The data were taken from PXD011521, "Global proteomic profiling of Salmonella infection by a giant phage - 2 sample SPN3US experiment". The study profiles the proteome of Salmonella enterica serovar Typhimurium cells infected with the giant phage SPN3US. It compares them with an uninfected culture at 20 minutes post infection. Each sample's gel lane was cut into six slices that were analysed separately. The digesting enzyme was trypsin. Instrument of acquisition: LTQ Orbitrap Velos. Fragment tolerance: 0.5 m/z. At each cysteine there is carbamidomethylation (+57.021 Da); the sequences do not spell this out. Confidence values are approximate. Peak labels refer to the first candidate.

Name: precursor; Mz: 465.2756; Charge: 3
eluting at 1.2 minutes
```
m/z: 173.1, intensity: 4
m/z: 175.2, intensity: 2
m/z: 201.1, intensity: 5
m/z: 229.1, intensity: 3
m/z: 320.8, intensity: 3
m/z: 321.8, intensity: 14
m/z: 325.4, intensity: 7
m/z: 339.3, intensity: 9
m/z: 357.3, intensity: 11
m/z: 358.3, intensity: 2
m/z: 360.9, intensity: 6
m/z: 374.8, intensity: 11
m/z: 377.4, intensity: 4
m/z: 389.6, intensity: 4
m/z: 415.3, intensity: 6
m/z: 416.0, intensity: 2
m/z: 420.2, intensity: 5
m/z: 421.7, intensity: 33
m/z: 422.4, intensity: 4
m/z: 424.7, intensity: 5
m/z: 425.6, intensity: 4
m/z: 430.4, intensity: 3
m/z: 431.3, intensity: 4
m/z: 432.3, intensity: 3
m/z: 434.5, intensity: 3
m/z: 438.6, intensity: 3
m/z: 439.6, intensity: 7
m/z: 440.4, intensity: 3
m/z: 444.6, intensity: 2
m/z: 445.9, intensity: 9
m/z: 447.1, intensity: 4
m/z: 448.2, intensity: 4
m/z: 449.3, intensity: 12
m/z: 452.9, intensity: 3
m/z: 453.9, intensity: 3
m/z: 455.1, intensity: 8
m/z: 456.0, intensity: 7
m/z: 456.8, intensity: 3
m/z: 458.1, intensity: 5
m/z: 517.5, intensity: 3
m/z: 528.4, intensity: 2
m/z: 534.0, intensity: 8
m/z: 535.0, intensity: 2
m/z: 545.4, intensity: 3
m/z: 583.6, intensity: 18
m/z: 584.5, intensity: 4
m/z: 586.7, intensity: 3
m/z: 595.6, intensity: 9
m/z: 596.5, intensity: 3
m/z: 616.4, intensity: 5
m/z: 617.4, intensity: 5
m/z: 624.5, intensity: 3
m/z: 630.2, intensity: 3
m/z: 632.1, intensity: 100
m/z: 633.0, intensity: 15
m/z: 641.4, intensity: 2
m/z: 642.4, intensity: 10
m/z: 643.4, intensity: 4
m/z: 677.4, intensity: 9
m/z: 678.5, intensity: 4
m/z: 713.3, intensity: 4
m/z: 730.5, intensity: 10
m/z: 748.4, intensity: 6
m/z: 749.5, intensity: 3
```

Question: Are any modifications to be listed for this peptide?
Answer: The answer is no.

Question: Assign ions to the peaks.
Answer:
y_5	545.4
y_6	616.4
y_10(2+)	534.0
y_11(2+)	583.6
y_12(2+)	632.1
y_12(3+)	421.7
b_2	229.1
b_6	641.4
a_2	201.1

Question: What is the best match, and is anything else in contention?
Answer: MPVSLIHALALTK
Est. probability: 0.99

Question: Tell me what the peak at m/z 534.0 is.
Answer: The ion observed at m/z 534.0 is y_10(2+). It represents the last 10 residues (SLIHALALTK), charge 2+.

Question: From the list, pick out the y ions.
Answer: y5, y6, y10, y11 and y12.

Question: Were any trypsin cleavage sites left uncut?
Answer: Count: 0.